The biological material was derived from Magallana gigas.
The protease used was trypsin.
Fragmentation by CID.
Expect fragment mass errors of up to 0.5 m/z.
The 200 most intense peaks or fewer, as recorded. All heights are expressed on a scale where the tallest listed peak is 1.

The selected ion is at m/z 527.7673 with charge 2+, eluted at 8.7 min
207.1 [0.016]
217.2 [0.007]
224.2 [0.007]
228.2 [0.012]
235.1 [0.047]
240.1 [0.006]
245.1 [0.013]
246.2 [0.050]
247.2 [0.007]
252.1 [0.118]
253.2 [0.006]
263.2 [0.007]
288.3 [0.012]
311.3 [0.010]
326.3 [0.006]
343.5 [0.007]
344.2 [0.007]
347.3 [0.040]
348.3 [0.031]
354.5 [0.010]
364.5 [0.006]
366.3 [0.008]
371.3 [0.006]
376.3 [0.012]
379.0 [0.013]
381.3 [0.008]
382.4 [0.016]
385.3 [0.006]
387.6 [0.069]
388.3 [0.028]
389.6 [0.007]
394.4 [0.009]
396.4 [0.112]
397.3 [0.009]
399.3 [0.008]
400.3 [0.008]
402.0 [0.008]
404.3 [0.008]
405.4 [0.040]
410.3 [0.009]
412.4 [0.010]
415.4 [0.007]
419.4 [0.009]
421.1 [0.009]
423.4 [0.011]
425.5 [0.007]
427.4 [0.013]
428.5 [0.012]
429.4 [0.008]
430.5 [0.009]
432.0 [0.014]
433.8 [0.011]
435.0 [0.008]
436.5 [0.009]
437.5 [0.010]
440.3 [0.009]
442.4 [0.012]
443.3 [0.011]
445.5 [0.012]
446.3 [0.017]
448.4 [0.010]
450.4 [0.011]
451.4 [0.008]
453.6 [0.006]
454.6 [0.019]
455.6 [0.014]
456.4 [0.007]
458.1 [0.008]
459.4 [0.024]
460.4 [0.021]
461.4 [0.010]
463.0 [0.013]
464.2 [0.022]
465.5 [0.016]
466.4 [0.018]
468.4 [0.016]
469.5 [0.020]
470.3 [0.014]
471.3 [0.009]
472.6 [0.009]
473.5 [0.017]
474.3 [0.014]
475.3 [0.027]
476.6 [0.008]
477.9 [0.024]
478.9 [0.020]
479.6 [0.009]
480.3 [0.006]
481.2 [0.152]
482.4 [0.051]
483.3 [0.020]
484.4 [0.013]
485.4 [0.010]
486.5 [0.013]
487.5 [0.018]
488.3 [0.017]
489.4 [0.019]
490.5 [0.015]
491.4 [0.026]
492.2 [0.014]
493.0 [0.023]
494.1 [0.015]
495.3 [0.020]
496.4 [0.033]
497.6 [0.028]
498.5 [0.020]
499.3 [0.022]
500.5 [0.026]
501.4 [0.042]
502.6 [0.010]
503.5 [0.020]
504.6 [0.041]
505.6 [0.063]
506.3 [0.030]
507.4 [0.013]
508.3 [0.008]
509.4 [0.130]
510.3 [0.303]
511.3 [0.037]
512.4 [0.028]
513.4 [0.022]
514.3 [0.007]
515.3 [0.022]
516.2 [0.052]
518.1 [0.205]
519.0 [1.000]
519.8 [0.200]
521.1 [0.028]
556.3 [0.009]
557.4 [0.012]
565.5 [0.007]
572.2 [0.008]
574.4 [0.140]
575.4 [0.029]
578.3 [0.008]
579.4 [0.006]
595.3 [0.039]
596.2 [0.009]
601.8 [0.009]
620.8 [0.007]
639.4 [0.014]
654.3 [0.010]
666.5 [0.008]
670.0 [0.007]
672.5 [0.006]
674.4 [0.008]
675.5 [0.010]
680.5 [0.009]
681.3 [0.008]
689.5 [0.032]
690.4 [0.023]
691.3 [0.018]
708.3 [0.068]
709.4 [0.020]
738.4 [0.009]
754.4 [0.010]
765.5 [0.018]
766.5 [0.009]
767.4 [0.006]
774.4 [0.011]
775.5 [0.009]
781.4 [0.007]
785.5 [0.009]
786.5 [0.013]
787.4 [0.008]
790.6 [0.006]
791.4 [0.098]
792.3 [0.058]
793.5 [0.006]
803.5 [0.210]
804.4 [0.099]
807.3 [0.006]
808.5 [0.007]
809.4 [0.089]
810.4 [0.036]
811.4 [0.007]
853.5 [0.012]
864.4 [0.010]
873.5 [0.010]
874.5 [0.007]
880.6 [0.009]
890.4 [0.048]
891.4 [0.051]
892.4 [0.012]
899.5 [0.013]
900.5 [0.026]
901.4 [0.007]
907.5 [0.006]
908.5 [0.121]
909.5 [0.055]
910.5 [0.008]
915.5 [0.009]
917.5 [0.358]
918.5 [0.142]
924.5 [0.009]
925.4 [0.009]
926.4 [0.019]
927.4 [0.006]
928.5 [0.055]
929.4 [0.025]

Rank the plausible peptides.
{"HNNDNLTVK": "99%"}

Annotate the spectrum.
p-H2O++ = 519.0; y8+ = 917.5; y7+ = 803.5; b4+ = 481.2; y8+ isotope = 918.5; y5+ = 574.4; b8+ = 908.5; b2+ = 252.1; b7-H2O++ = 396.4; y7+ isotope = 804.4; b7-H2O+ = 791.4; b7+ = 809.4; b6+ = 708.3; b8+ isotope = 909.5; b4+ isotope = 482.4; b8-NH3+ = 891.4; y2+ = 246.2; b8-H2O+ = 890.4; b2-NH3+ = 235.1; y3+ = 347.3; b5+ = 595.3; b7+ isotope = 810.4; y6+ = 689.5; y5+ isotope = 575.4; y8-NH3+ = 900.5; b4-NH3+ = 464.2; b6+ isotope = 709.4; b8-NH3+ isotope = 892.4; b5+ isotope = 596.2; y8-NH3+ isotope = 901.4

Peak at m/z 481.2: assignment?
Ion b4+ is the peak at m/z 481.2: the first 4 residues (HNND), charge 1+.

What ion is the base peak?
For m/z 519.0, the assignment is p-H2O++: the whole peptide after loss of water.